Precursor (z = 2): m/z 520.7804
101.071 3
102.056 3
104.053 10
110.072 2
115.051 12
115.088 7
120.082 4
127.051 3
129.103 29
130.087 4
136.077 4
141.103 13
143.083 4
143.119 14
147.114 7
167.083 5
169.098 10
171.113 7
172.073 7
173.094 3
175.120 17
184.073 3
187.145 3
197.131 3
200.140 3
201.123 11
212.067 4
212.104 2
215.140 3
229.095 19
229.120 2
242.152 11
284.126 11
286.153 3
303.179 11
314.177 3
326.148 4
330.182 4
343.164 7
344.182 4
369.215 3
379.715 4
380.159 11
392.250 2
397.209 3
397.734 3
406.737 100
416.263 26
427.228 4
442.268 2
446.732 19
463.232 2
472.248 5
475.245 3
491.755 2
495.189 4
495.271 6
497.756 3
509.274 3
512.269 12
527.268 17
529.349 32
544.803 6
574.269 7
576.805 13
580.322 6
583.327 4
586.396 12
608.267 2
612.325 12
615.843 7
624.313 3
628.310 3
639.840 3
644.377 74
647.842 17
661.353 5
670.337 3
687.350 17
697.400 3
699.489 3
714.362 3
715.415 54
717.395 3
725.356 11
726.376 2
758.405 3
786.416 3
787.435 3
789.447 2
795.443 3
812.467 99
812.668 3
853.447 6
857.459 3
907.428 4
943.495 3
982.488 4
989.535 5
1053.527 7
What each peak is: [(175.120, "y1"), (303.179, "y2"), (416.263, "y3"), (529.349, "y4"), (644.377, "y5"), (715.415, "y6"), (812.467, "y7"), (406.737, "y7^2"), (115.051, "b2"), (229.095, "b3"), (326.148, "b4"), (286.153, "y2-NH3"), (314.177, "y5-NH3^2"), (697.400, "y6-H2O"), (795.443, "y7-NH3"), (397.734, "y7-H2O^2"), (212.067, "b3-NH3"), (380.159, "b5-NH3"), (495.189, "b6-NH3"), (608.267, "b7-NH3"), (512.269, "precursor-NH3^2"), (141.103, "int(PA-CO)"), (169.098, "int(PA)"), (172.073, "int(GN)"), (201.123, "int(DI-CO)"), (212.104, "int(NP)"), (229.120, "int(DI)"), (242.152, "int(LQ)"), (284.126, "int(PAD)"), (397.209, "int(PADI)"), (101.071, "imm(Q)")]
Matches: {"GGNPADILQR": "near certain"}
Mods: none
Calculated mass: 1039.5411 Da
Precursor error: +5.0 ppm
Bonds covered: 8 of 9
Taxon: Acididesulfobacillus acetoxydans
Order taken from the database: none
Apparently also in the isolation window: MNKAELVAAVAEKTDM[Oxidation]SKK/4 at m/z 520.78, with y1 147.114, b5 574.269, b6 687.350, y6 725.356, y7 853.447, b8 857.459, y8 982.488, y9 1053.527

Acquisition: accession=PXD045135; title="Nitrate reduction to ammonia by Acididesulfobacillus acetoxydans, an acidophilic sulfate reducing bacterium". The biological source of the sample is Acididesulfobacillus acetoxydans. Acididesulfobacillus acetoxydans, an acidophilic sulfate reducer, was grown with nitrate or sulfate as electron acceptor to find enzymes of dissimilatory nitrate reduction to ammonium. Comparative proteomics of four biological replicates per condition was performed. Sample conditions: strain: DSM 29876; material: cells; medium: anoxic basal medium with glycerol and yeast extract; time: mid-exponential phase; treatment: sulfate as electron acceptor (20 mM sulfate). Protein digestion was performed with trypsin. Note that the data were acquired on Orbitrap Exploris 480 with HCD fragmentation.